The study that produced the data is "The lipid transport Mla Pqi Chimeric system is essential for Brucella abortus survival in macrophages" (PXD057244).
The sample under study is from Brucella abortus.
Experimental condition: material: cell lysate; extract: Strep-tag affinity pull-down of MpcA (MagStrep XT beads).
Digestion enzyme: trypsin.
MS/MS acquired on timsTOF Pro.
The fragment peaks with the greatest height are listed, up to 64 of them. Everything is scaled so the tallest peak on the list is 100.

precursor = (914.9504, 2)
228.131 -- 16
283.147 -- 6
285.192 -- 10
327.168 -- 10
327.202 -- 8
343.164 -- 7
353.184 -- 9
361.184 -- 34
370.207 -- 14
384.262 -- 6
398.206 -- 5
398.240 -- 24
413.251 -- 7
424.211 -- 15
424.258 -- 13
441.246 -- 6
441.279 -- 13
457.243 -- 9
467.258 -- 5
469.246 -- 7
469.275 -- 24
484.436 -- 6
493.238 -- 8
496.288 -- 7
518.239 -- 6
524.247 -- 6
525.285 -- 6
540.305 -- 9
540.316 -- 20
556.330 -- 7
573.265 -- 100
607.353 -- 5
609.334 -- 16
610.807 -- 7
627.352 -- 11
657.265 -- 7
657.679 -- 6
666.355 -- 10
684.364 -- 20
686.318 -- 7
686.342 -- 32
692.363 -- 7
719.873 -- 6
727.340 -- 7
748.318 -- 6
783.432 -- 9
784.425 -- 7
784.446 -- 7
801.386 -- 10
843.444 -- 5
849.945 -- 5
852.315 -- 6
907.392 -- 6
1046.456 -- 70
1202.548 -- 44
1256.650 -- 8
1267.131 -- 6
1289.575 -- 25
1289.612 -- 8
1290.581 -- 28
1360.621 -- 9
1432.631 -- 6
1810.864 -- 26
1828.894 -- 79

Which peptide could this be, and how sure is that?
{"VQVAAASGVMNDIPDGER": 0.99}

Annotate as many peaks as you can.
228.131 is b2, 327.202 is b3, 343.164 is int(NDI), 361.184 is y3, 370.207 is int(QVAA), 398.240 is b4, 441.279 is a5, 469.275 is b5, 540.316 is b6, 573.265 is y5, 609.334 is b7-H2O, 627.352 is b7, 666.355 is b8-H2O, 684.364 is b8, 686.342 is y6, 783.432 is b9, 801.386 is y7, 1046.456 is y9, 1202.548 is y11, 1256.650 is b13, 1289.575 is y12, 1290.581 is y12 M+1, 1360.621 is y13, 1828.894 is p